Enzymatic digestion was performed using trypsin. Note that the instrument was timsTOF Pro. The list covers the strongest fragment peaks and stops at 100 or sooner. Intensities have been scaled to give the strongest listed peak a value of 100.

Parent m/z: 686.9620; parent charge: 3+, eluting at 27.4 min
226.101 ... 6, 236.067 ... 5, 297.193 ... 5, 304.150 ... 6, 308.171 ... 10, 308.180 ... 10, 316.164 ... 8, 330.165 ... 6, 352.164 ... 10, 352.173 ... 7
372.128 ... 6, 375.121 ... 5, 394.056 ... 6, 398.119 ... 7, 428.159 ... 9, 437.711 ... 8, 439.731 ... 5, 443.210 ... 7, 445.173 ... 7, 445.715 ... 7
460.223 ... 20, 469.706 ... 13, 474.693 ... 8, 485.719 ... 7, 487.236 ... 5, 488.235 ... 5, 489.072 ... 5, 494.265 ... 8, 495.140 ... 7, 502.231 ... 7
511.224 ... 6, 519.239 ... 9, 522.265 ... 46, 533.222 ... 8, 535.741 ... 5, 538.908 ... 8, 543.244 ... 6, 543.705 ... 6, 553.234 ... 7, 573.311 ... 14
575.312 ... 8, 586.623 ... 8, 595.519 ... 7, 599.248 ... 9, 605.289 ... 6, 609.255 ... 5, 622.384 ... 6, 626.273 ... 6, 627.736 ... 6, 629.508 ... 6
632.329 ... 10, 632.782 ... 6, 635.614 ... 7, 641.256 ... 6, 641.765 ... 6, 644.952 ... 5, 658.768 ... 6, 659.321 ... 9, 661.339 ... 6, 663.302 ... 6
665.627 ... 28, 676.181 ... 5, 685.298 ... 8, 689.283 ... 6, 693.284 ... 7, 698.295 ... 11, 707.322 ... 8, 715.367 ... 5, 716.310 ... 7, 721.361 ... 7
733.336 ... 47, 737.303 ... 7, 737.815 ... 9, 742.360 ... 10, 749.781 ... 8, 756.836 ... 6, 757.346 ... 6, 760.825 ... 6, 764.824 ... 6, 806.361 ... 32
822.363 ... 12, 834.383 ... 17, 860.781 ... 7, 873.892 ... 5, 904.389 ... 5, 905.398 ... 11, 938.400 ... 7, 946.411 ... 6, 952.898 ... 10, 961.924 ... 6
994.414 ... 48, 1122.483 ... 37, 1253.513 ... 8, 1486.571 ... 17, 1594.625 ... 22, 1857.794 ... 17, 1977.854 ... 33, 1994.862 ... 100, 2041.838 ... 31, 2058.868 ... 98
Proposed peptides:
#1 HDVLGHM[Oxidation]MQC[Carbamidomethyl]TC[Carbamidomethyl]LGNNR	0.99
Mods: oxidation on M7, carbamidomethylation on C10 and carbamidomethylation on C12
Theoretical neutral mass: 2057.8652 Da
Error: -0.5 ppm
Explained intensity: 42%
Bonds covered: 11 of 16
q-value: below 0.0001
Order not shown by the fragments: H1-V3, G14-R17
Ion assignments: [(308.171, "internal LGH"), (330.165, "b6 2+"), (352.164, "b3"), (460.223, "y4"), (522.265, "b5"), (553.234, "y9-NH3 2+"), (573.311, "y5"), (659.321, "b6"), (665.627, "p-CH4SO 3+"), (716.310, "y6-NH3"), (733.336, "y6"), (742.360, "b7-CH4SO"), (806.361, "b7"), (834.383, "y7"), (952.898, "y16-NH3 2+"), (994.414, "y8"), (1122.483, "y9"), (1253.513, "y10"), (1486.571, "b12"), (1594.625, "y13"), (2058.868, "p")]